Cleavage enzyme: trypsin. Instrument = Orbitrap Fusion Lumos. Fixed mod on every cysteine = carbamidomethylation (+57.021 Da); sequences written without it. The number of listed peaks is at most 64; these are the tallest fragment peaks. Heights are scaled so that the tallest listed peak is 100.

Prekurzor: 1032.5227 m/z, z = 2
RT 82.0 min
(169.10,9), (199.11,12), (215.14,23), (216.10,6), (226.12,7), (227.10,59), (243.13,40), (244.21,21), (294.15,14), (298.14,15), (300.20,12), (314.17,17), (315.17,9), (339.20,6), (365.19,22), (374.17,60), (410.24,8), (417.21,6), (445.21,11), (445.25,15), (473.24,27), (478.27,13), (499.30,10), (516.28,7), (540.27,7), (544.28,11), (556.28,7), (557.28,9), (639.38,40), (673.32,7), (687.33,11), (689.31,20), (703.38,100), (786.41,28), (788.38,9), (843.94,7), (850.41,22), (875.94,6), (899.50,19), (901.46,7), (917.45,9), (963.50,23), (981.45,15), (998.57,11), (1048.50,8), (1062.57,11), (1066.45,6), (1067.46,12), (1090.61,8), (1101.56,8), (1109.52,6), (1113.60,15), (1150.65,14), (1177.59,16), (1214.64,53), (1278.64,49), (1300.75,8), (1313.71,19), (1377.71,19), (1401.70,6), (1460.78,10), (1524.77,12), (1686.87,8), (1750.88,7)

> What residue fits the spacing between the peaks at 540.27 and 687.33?
The observed gap, 147.06, agrees with the residue mass of phenylalanine (F), 147.07.

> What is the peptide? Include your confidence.
IEAPEFVTDVLM(+15.99)PQLAM(+15.99)K
Probability correct: 0.99

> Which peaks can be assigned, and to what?
169.10 int(AP) | 199.11 int(PE-CO) | 215.14 a2 | 226.12 int(PQ) | 227.10 int(PE) | 243.13 b2 | 294.15 y2 | 298.14 int(EAP) | 314.17 b3 | 339.20 int(PQL) | 365.19 y3 | 374.17 int(PEF) | 410.24 int(PQLA) | 445.21 int(APEF) | 473.24 int(PEFV) | 478.27 y4 | 540.27 b5 | 557.28 int(PQLAM(+15.99)) | 639.38 y6-CH4SO | 687.33 b6 | 689.31 int(PEFVTD) | 703.38 y6 | 786.41 y7-CH4SO | 843.94 y15-CH4SO²⁺ | 850.41 y7 | 875.94 y15²⁺ | 899.50 y8-CH4SO | 963.50 y8 | 998.57 y9-CH4SO | 1062.57 y9 | 1113.60 y10-CH4SO | 1177.59 y10 | 1214.64 y11-CH4SO | 1278.64 y11 | 1313.71 y12-CH4SO | 1377.71 y12 | 1460.78 y13-CH4SO | 1524.77 y13 | 1686.87 y15-CH4SO | 1750.88 y15

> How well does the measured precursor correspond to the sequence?
The mass error is -0.5 ppm, as the calculated m/z is 1032.5232.

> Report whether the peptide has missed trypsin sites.
It has none.